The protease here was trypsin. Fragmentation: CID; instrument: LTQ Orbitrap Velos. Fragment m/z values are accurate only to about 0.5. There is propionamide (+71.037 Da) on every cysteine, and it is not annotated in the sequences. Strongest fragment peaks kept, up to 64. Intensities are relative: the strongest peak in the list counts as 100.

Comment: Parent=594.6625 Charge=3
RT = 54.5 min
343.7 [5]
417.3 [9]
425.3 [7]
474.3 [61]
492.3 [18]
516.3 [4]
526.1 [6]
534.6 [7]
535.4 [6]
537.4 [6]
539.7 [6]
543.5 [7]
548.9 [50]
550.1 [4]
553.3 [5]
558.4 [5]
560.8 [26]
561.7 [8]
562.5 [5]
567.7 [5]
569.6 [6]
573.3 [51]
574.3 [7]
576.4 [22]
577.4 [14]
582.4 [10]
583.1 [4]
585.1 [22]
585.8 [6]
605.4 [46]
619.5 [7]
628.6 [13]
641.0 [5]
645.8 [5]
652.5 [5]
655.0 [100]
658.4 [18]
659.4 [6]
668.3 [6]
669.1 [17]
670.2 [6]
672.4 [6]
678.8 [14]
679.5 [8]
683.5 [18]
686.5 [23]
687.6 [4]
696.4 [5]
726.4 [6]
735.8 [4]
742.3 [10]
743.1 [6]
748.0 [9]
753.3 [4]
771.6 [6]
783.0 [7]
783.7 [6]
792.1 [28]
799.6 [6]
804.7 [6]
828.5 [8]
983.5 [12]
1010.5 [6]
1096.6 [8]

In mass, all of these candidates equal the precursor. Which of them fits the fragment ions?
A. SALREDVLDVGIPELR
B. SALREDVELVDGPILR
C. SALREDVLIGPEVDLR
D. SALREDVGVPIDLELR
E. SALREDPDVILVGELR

SALREDPDVILVGELR, labeled E. b and y ions that find a matching peak: 8 for A, 5 for B, 6 for C, 9 for D and 16 for E.

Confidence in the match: very high
Peaks accounted for: 655.0 (b12^2+) | 474.3 (y4) | 573.3 (y5) | 548.9 (b10^2+) | 605.4 (b11^2+) | 686.5 (y6) | 683.5 (b13^2+) | 492.3 (b9^2+) | 669.1 (y12-H2O^2+) | 983.5 (b9) | 417.3 (y3) | 748.0 (b14^2+) | 1096.6 (b10) | 574.3 (y5 13C) | 799.6 (y7) | 672.4 (b6) | 687.6 (y6 13C)